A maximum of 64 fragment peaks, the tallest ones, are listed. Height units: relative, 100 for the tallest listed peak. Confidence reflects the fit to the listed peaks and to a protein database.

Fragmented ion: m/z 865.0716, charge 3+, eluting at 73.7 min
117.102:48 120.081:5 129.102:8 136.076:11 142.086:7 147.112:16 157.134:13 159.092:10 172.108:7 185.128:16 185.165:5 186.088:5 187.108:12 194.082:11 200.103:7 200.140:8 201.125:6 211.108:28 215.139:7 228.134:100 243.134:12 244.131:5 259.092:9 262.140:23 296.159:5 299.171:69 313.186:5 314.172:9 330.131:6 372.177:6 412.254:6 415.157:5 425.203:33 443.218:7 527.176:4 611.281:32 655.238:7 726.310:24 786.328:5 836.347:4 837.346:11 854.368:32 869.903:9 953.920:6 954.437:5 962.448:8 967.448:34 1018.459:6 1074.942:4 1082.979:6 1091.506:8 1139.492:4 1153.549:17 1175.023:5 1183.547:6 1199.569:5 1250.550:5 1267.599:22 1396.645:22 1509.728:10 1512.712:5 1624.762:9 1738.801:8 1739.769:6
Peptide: VQALEEANNDLENK[Carboxymethyl]IQDWYDK
Certainty: medium
Measured neutral mass: 2592.193 Da
Assigned peaks:
y1-H2O	129.102
immonium Y	136.076
y1	147.112
int. AL-CO	157.134
immonium W	159.092
int. QA-CO	172.108
int. AL	185.128
int. AN	186.088
int. QA	200.103
a2	200.140
b2-NH3	211.108
int. LE-CO	215.139
b2	228.134
int. LE	243.134
y2-H2O	244.131
int. EE	259.092
y2	262.140
int. ALE-H2O	296.159
b3	299.171
int. QAL	313.186
int. ALE	314.172
int. EEA	330.131
int. LEE	372.177
b4	412.254
int. ANND	415.157
y3	425.203
y4	611.281
y5	726.310
y6-H2O	836.347
y6-NH3	837.346
y6	854.368
y13++	869.903
y15-NH3++	953.920
y15++	962.448
y7	967.448
y16-NH3++	1018.459
y17-NH3++	1082.979
y18-NH3++	1139.492
y8	1153.549
y19-NH3++	1175.023
y19++	1183.547
y9-NH3	1250.550
y9	1267.599
y10	1396.645
y11	1509.728
y12	1624.762
y13	1738.801

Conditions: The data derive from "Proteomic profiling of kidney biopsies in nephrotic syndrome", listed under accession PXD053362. Origin (species): Homo sapiens. Experimental condition: material: laser-microdissected kidney biopsy tissue (FFPE); clinical group: idiopathic nephrotic syndrome. Enzyme: trypsin. Acquisition details: instrument Orbitrap Exploris 480, fragmentation HCD.